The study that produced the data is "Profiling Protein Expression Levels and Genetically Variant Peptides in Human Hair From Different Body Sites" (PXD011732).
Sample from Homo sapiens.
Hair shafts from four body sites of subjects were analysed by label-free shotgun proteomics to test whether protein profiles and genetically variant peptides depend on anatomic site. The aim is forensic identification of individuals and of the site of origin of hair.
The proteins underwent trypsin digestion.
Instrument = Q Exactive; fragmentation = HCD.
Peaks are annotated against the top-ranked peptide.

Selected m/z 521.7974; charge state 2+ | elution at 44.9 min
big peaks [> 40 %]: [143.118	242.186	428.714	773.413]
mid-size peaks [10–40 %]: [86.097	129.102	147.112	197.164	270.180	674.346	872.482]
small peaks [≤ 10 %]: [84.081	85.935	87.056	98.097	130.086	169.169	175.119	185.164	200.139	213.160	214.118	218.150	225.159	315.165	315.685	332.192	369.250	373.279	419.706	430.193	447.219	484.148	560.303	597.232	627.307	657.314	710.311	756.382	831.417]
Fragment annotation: 84.081 K-NH3 immonium, 86.097 L/I immonium, 87.056 N immonium, 129.102 y1-H2O, 130.086 y1-NH3, 143.118 a1, 147.112 y1, 200.139 y2-H2O, 214.118 int(VN), 218.150 y2, 242.186 a2, 270.180 b2, 315.165 y3-NH3, 332.192 y3, 369.250 b3, 430.193 y4-NH3, 447.219 y4, 560.303 y5, 657.314 y6-NH3, 674.346 y6, 756.382 y7-NH3, 773.413 y7, 872.482 y8
Top hit: (+57.02)-LVVNIDNAK (85%)
Mods: carbamidomethylation on the N-terminus
Elemental formula: C45H79N13O15
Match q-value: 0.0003
From protein: Keratin, type I cuticular Ha4 (KRT34, O76011)
Position in protein: 127-135
Species: Homo sapiens
Precursor neutral mass: 1041.580 Da